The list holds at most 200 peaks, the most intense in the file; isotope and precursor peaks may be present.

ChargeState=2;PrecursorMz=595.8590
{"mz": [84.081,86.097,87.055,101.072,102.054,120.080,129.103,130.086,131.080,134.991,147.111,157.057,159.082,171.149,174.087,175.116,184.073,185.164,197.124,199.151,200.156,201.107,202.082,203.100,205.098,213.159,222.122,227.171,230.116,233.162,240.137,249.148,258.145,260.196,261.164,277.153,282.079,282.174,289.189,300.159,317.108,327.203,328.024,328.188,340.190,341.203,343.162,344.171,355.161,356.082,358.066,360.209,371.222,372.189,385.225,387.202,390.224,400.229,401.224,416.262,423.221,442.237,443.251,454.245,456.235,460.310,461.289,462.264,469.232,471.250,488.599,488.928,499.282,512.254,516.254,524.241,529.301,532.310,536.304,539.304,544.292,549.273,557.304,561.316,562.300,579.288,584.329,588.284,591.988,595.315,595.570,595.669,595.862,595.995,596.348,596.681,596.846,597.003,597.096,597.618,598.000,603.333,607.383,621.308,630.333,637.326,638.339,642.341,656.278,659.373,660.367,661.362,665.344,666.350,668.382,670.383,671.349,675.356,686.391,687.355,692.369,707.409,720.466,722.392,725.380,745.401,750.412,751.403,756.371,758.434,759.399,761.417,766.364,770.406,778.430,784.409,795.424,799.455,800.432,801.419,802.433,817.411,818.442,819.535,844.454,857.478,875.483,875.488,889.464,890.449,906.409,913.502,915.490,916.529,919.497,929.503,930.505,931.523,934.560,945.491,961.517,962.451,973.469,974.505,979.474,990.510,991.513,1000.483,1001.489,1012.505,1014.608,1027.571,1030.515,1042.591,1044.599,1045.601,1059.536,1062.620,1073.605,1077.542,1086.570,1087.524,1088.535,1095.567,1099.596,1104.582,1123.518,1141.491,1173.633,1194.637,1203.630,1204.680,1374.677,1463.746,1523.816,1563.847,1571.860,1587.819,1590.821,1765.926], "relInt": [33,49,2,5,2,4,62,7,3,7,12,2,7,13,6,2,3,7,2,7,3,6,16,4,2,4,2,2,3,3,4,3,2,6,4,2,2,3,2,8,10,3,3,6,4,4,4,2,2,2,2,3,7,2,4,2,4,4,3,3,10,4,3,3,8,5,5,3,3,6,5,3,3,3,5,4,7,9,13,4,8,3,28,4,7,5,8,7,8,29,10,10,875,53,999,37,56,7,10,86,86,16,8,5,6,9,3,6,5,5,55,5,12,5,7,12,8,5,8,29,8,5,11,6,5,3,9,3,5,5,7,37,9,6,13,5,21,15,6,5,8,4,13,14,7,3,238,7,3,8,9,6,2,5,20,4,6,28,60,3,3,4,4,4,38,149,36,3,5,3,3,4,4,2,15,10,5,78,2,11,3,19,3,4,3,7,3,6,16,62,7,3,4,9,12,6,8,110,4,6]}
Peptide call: KQDVIFSLLK (confidence 0.99)
PTMs: none
Chemical formula: C56H95N13O15
Calculated mass: 1189.7071 Da
Explained intensity: 31%
Backbone bonds with an ion: 9 of 9
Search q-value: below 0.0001
Protein match: Transcription termination factor Rho (rho, A0ACD4XSB8)
Protein positions: 31-40
Protein's organism: Pseudomonas fluorescens
Residues whose order the peaks leave open: none
Matched peaks: 147.111 [y1 +K], 260.196 [y2 +L], 460.310 [y4 +SL], 607.383 [y5 +F], 720.466 [y6 +I], 819.535 [y7 +V], 934.560 [y8 +D], 1062.620 [y9 +Q], 372.189 [b3 +KQD], 471.250 [b4 +V], 818.442 [b7 +IFS], 931.523 [b8 +L], 1044.599 [b9 +L], 129.103 [y1-H2O], 130.086 [y1-NH3], 240.137 [b2-NH3], 355.161 [b3-NH3], 800.432 [b7-H2O], 801.419 [b7-NH3], 913.502 [b8-H2O], 1027.571 [b9-NH3], 595.862 [precursor^2+], 84.081 [immonium K-NH3], 86.097 [immonium L/I], 101.072 [immonium Q], 120.080 [immonium F], 1045.601 [b9 isotope]

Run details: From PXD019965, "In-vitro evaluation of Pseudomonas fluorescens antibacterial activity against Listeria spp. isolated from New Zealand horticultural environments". Sample source (organism): Pseudomonas fluorescens. Conditions of this sample: material: cells; medium: BHI broth; time: 24 h growth; extract: whole-cell lysate, tryptic digest. Proteins were subjected to digestion with trypsin. The mass spectrometer used for acquisition was TripleTOF 6600.